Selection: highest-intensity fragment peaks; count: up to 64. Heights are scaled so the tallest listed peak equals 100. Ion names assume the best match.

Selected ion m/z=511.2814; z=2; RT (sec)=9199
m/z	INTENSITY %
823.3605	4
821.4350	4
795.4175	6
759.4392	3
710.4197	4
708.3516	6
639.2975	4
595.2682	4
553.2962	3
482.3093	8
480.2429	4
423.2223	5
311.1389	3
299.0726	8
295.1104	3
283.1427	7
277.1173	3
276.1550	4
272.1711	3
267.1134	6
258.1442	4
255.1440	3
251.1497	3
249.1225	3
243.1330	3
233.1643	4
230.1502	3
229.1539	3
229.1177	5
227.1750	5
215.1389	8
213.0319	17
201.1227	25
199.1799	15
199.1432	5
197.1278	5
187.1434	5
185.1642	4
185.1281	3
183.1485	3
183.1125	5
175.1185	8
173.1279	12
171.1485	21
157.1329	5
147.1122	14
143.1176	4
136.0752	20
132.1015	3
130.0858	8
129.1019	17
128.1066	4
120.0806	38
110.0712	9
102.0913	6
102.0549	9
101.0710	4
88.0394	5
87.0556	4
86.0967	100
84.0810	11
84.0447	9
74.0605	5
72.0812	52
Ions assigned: 147.1122: y(1), 276.1550: y(2), 423.2223: y(3), 480.2429: y(4), 595.2682: y(5), 708.3516: y(6), 821.4350: y(7), 201.1227: b(2), 129.1019: y(1)-18, 130.0858: y(1)-17, 258.1442: y(2)-18, 183.1125: b(2)-18, 173.1279: a(2), 187.1434: TI-28 internal, 197.1278: TI-18 internal, 199.1799: IL-28 internal, 215.1389: TI internal, 227.1750: IL internal, 229.1177: LD internal, 249.1225: FE-28 internal, 277.1173: FE internal, 72.0812: Imm-V, 74.0605: Imm-T, 84.0447: Imm-E-18, 84.0810: Imm-K-17, 86.0967: Imm-L/I, 88.0394: Imm-D, 102.0549: Imm-E, 120.0806: Imm-F
Proposed peptide: VTILDGFEK
Estimated confidence: near certain, 99%
Formula: C47H76N10O15
Mass error: -0.9 ppm
Bonds covered: 7 of 8
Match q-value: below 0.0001
Taxon: Danio rerio
Precursor neutral mass: 1020.548 Da

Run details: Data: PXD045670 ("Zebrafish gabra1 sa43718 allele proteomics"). Biological source: Danio rerio. Conditions of this sample: material: whole brain homogenate. The protease used was trypsin. Mass spectrometer used: Q Exactive.